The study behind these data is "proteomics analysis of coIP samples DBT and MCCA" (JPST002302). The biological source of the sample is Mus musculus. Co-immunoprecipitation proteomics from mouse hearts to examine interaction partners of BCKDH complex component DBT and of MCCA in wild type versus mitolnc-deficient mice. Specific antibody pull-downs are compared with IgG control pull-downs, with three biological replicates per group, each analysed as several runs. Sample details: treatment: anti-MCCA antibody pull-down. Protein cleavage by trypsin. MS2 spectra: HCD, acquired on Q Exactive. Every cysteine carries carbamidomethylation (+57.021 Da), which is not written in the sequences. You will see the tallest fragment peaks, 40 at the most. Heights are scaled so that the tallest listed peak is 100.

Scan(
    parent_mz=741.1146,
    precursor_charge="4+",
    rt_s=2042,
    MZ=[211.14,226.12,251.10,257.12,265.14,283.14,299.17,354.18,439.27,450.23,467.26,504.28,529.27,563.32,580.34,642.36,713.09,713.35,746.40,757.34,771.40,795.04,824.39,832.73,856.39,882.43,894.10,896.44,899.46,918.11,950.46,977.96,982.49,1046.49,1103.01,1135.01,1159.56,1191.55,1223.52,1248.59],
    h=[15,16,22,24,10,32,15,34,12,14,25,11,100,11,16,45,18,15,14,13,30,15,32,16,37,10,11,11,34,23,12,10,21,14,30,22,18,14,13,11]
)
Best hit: LPANALLGEENKGFYYLM(ox)QELPQER, carrying a sodium ion in place of a proton (+21.982 Da) at an undetermined site (prob. 40%)
Peak identities: 211.14 (b2), 226.12 (PQ internal), 257.12 (ANA internal), 265.14 (y4++), 283.14 (PAN internal), 299.17 (NAL internal), 354.18 (PANA internal), 439.27 (a5), 450.23 (y7++), 467.26 (b5), 529.27 (y4), 563.32 (b6-NH3), 580.34 (b6), 642.36 (y5), 771.40 (y6), 882.43 (y7-NH3), 894.10 (y22+++), 899.46 (y7), 982.49 (y8-CH4SO), 1046.49 (y8), 1103.01 (y18-CH4SO++), 1135.01 (y18++), 1159.56 (y19-CH4SO++), 1191.55 (y19++)